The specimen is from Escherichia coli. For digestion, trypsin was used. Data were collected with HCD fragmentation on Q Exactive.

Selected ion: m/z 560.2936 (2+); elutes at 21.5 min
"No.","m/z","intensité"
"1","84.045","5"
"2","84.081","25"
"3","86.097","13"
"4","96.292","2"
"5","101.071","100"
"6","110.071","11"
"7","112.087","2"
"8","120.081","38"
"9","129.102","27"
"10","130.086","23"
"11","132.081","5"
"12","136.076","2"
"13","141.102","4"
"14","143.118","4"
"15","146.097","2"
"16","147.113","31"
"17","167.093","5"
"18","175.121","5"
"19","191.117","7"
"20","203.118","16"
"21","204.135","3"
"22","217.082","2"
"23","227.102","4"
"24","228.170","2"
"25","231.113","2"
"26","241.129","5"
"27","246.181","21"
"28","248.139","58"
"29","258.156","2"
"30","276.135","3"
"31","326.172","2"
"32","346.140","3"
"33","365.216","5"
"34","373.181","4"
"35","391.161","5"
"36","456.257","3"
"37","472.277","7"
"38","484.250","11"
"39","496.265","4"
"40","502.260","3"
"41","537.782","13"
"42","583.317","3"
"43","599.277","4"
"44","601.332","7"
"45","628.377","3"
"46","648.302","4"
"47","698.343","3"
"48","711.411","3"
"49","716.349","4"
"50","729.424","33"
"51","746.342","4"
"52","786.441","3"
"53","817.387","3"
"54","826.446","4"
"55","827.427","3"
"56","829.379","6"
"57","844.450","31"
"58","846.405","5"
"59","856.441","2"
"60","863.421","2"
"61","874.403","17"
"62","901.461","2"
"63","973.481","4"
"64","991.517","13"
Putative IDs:
1. [Carbamidomethyl]-AFDTRPEVK	0.85
2. another sequence or form	0.15
Formula: C49H78N14O16
Calculated mass: 1118.5720 Da
Precursor mass error: +0.6 ppm
Matched intensity: 77%
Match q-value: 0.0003
Protein match: NAD(P) transhydrogenase subunit alpha (pntA, P07001)
Location: 193-201
Taxon: Escherichia coli
Observed mass: 1118.573 Da
Order not shown by the fragments: none
Peak identities: 84.045 imm E-H2O; 84.081 imm K-NH3; 101.071 a1+; 112.087 imm R-NH3; 120.081 imm F; 129.102 y1-H2O+; 130.086 y1-NH3+; 147.113 y1+; 217.082 DT internal; 227.102 PE internal; 228.170 y2-H2O+; 246.181 y2+; 248.139 a2+; 258.156 TR internal; 276.135 b2+; 326.172 PEV internal; 365.216 y6++; 373.181 b6++; 391.161 b3+; 472.277 y4+; 484.250 TRPE internal; 496.265 y8++; 628.377 y5+; 648.302 b5+; 711.411 y6-H2O+; 729.424 y6+; 826.446 y7-H2O+; 827.427 y7-NH3+; 844.450 y7+; 846.405 a7+; 874.403 b7+; 973.481 b8+; 991.517 y8+